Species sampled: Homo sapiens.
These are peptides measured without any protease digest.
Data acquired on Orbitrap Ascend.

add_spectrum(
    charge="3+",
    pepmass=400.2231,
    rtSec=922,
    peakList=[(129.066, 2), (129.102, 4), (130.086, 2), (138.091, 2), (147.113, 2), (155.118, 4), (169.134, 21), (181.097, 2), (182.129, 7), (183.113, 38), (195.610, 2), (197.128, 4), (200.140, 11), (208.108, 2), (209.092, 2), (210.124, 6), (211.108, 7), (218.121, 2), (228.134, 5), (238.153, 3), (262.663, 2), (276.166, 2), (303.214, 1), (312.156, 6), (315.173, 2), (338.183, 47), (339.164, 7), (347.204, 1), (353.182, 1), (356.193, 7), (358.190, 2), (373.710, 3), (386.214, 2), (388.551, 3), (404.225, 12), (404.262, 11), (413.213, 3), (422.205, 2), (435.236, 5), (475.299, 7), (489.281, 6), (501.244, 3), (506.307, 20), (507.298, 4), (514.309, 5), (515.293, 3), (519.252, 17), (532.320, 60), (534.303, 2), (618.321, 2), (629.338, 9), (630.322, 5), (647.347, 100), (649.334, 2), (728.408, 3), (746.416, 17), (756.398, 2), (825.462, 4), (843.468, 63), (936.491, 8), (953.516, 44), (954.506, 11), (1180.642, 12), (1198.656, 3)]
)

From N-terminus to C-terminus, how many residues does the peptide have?
The peptide has 11 residues.

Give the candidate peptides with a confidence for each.
QVQPVDGATRK - 0.99

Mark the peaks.
* 147.113 = y_1 +K
* 303.214 = y_2 +R
* 404.262 = y_3 +T
* 475.299 = y_4 +A
* 238.153 = y_4^2
* 532.320 = y_5 +G
* 647.347 = y_6 +D
* 746.416 = y_7 +V
* 373.710 = y_7^2
* 843.468 = y_8 +P
* 228.134 = b_2 +QV
* 356.193 = b_3 +Q
* 129.102 = y_1-H2O
* 130.086 = y_1-NH3
* 514.309 = y_5-H2O
* 515.293 = y_5-NH3
* 629.338 = y_6-H2O
* 630.322 = y_6-NH3
* 315.173 = y_6-H2O^2
* 728.408 = y_7-H2O
* 825.462 = y_8-H2O
* 953.516 = y_9-H2O
* 954.506 = y_9-NH3
* 210.124 = b_2-H2O
* 211.108 = b_2-NH3
* 338.183 = b_3-H2O
* 339.164 = b_3-NH3
* 435.236 = b_4-H2O
* 534.303 = b_5-H2O
* 649.334 = b_6-H2O
* 200.140 = a_2
* 1198.656 = precursor
* 129.066 = internal GA
* 169.134 = internal PV-CO
* 197.128 = internal PV
* 312.156 = internal PVD
* 386.214 = internal GATR

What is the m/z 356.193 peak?
m/z 356.193 = b_3; the first 3 residues (QVQ), charge 1+.

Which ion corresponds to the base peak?
mz=647.347; ion=y_6; description=the last 6 residues (DGATRK), charge 1+

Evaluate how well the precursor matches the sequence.
Against the calculated m/z of 400.2228, the error is +0.7 ppm.

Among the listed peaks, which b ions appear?
b2 and b3.